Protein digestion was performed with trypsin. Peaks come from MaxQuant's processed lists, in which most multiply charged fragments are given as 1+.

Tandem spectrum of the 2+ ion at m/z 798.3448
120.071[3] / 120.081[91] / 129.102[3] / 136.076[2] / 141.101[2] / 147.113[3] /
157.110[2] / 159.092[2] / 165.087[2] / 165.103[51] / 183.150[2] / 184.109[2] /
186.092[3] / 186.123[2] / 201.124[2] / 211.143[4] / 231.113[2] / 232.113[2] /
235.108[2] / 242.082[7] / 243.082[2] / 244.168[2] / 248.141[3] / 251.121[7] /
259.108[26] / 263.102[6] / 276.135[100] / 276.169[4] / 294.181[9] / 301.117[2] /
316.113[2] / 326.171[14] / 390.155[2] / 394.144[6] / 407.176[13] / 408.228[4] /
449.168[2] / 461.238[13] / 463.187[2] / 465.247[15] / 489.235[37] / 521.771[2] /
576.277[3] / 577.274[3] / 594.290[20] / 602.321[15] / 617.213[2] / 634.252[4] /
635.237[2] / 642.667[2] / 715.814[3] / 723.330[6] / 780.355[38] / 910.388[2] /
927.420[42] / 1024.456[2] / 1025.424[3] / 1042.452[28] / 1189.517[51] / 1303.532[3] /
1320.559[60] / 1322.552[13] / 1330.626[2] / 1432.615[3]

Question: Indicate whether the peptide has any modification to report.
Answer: Nope.

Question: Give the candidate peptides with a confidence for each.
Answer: FQMFDFGEEGNFK [very strong]

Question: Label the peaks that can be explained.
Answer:
120.081: immonium F
129.102: y_1-H2O
147.113: y_1
235.108: int(FD-CO)
248.141: a_2
259.108: b_2-NH3
263.102: int(FD)
276.135: b_2
276.169: y_2-H2O
294.181: y_2
301.117: int(EGN)
316.113: int(GEE)
394.144: int(MFD)
407.176: b_3
408.228: y_3
449.168: int(DFGE)
463.187: int(FGEE)
465.247: y_4
576.277: y_5-H2O
594.290: y_5
715.814: y_12-H2O++
723.330: y_6
780.355: y_7
910.388: y_8-NH3
927.420: y_8
1025.424: y_9-NH3
1042.452: y_9
1189.517: y_10
1303.532: y_11-NH3
1320.559: y_11

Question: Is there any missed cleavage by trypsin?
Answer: Missed sites: 0.

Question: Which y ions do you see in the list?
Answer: y1, y2, y3, y4, y5, y6, y7, y8, y9, y10 and y11.

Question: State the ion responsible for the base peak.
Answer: The peak at m/z 276.135 is b_2: the first 2 residues (FQ), charge 1+.